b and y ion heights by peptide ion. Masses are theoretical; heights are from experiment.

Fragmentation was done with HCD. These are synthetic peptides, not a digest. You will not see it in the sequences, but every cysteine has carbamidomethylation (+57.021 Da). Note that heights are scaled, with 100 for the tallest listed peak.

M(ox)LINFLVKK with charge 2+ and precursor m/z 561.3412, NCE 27
147.1128 25 y1
261.1267 50 b2
275.2078 33 y2
374.2108 50 b3
374.2762 17 y3
487.3603 8 y4
634.4286 17 y5
635.3221 8 b5
748.4716 75 y6
847.4746 8 b7
861.5557 100 y7
974.6397 8 y8

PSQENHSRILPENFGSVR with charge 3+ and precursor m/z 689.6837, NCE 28
175.1190 17 y1
185.0921 13 b2
313.1506 9 b3
418.2408 9 y4
442.1932 9 b4
453.2274 22 y8^2+
468.7177 35 b8^2+
525.2598 48 b9^2+
565.3093 9 y5
581.8018 70 b10^2+
630.3282 4 b11^2+
644.3621 9 y11^2+
679.3522 17 y6
687.8781 17 y12^2+
693.2951 9 b6
694.8495 4 b12^2+
756.4075 17 y13^2+
808.3948 9 y7
813.4290 39 y14^2+
877.9503 43 y15^2+
897.4319 4 b16^2+
905.4476 100 y8
941.9796 39 y16^2+
985.4955 91 y17^2+
1018.5316 9 y9
1162.5963 9 b10

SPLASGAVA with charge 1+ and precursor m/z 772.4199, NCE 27
185.0921 5 b2
189.1234 3 y2
298.1761 22 b3
369.2133 43 b4
404.2140 6 y5
456.2453 24 b5
475.2511 8 y6
513.2667 18 b6
584.3038 100 b7
588.3351 2 y7
683.3723 80 b8
685.3879 3 y8

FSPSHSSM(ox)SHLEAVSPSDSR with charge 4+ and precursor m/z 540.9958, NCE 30
175.1190 6 y1
235.1077 28 b2
262.1510 68 y2
281.1350 94 y5^2+
324.6510 21 y6^2+
377.1779 15 y3
464.2100 45 y4
472.2067 11 b13^3+
551.2245 11 b10^2+
561.2627 100 y5
581.5969 10 y16^3+
607.7666 5 b11^2+
642.9586 24 y18^3+
643.2834 43 b6
648.2947 40 y6
671.9692 9 y19^3+
672.2879 53 b12^2+
707.8065 95 b13^2+
747.3632 5 y7
757.3406 27 b14^2+
800.8566 5 b15^2+
818.4003 12 y8
947.4429 4 y9

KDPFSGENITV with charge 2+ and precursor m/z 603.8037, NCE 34
118.0863 20 y1
219.1339 100 y2
244.1292 21 b2
341.1819 1 b3
381.1768 2 b7^2+
438.1983 6 b8^2+
488.2504 13 b4
494.7404 4 b9^2+
545.2642 9 b10^2+
575.2824 10 b5
761.3464 21 b7
875.3893 77 b8
988.4734 32 b9
1089.5211 4 b10

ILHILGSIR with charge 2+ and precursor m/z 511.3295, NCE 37
175.1190 13 y1
227.1754 3 b2
288.2030 2 y2
364.2343 45 b3
375.2350 2 y3
398.2454 40 y7^2+
432.2565 24 y4
454.7874 4 y8^2+
477.3184 4 b4
545.3406 100 y5
658.4246 83 y6
795.4835 31 y7
908.5676 3 y8

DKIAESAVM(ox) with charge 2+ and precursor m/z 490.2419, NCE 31
166.0532 100 y1
244.1292 5 b2
265.1216 22 y2
336.1588 2 y3
357.2133 5 b3
423.1908 4 y4
428.2504 4 b4
557.2930 7 b5
644.3250 5 b6
715.3621 21 b7
814.4305 19 b8

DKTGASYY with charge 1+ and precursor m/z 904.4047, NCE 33
182.0812 8 y1
244.1292 80 b2
345.1768 45 b3
402.1983 26 b4
432.1765 10 y3
473.2354 100 b5
503.2137 6 y4
560.2675 57 b6
661.2828 29 y6
723.3308 74 b7
789.3777 29 y7

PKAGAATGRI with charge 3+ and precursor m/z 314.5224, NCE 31
132.1019 1 y1
213.1290 4 b5^2+
223.6397 4 y4^2+
226.1550 11 b2
288.2030 4 y2
297.1921 5 b3
345.2245 85 y3
354.2136 6 b4
422.7536 2 y9^2+
425.2507 13 b5
446.2722 100 y4
496.2878 4 b6
517.3093 19 y5
588.3464 1 y6
645.3679 3 y7
716.4050 3 y8

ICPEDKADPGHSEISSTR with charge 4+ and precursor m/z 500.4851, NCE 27
274.1220 24 b2
363.1987 2 y3
450.2307 6 y4
458.7278 6 y8^2+
487.2385 2 y9^2+
500.5743 9 y14^3+
535.7649 73 y10^2+
575.9395 100 y16^3+
593.2784 3 y11^2+
628.7969 5 y12^2+
629.2830 25 y17^3+
692.3574 4 y6
692.8444 3 y13^2+
750.3578 7 y14^2+
779.3893 12 y7
814.8792 3 y15^2+
1070.5225 2 y10

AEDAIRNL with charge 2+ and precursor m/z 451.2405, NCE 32
132.1019 3 y1
201.0870 28 b2
246.1448 2 y2
316.1139 14 b3
387.1510 3 b4
402.2459 21 y3
515.3300 21 y4
586.3671 35 y5
656.3362 2 b6
701.3940 100 y6
770.3792 2 b7
830.4366 9 y7

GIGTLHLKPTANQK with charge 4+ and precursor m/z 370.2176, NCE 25
147.1128 3 y1
171.1128 9 b2
329.6796 24 y6^2+
346.2014 8 y9^3+
383.8961 12 y10^3+
393.7271 3 y7^2+
417.5787 5 y11^3+
436.5858 100 y12^3+
450.2691 5 y8^2+
460.2514 6 y4
518.7985 26 y9^2+
561.2991 6 y5
575.3406 13 y10^2+
658.3519 23 y6
786.4468 3 y7
899.5309 3 y8

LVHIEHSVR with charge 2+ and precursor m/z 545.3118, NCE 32
175.1190 7 y1
213.1598 2 b2
350.2187 23 b3
361.2194 3 y3
370.7061 2 y6^2+
439.2356 100 y7^2+
463.3027 3 b4
488.7698 15 y8^2+
498.2783 11 y4
592.3453 2 b5
627.3209 30 y5
729.4042 1 b6
740.4050 31 y6
877.4639 16 y7